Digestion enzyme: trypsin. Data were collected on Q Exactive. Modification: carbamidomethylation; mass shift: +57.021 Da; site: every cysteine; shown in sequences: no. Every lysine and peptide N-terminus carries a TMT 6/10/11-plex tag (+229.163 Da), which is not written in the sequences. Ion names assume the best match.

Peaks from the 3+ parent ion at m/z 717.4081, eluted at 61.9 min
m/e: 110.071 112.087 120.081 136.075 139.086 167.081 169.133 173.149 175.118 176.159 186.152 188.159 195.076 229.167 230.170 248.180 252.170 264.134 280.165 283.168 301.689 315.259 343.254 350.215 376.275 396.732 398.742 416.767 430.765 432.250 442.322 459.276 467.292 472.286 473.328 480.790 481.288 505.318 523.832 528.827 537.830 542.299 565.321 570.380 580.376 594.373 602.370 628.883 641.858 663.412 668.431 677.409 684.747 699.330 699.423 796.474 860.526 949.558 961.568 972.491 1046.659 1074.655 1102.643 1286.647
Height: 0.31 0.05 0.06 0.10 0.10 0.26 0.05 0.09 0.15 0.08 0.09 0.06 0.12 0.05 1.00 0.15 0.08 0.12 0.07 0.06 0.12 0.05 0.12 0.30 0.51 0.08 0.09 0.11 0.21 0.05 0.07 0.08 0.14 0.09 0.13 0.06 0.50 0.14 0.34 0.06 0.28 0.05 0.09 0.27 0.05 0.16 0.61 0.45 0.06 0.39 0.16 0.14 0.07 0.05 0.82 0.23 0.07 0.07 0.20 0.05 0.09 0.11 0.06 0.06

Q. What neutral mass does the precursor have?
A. Evaluating 3 × (m/z − 1.00728) gives 2149.202 Da.

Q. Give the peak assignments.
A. 376.275 -> y1+ +K, 505.318 -> y2+ +E, 602.370 -> y3+ +P, 301.689 -> y3++, 699.423 -> y4+ +P, 350.215 -> y4++, 796.474 -> y5+ +P, 398.742 -> y5++, 860.526 -> b4+, 430.765 -> b4++, 961.568 -> b5+ +T, 481.288 -> b5++, 1074.655 -> b6+ +I, 537.830 -> b6++, 594.373 -> b7++ +L, 472.286 -> b5-H2O++, 528.827 -> b6-H2O++, 628.883 -> b8-H3PO4++, 677.409 -> b9-H3PO4++, 1046.659 -> a6+, 684.747 -> p-H3PO4+++, 230.170 -> intact tag

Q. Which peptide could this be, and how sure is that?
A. GKSETILS(ph)PPPEK
Chance of being right: 99%

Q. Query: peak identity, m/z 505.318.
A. Ion: y2+. m/z: 505.318. Corresponds to the last 2 residues (EK), charge 1+.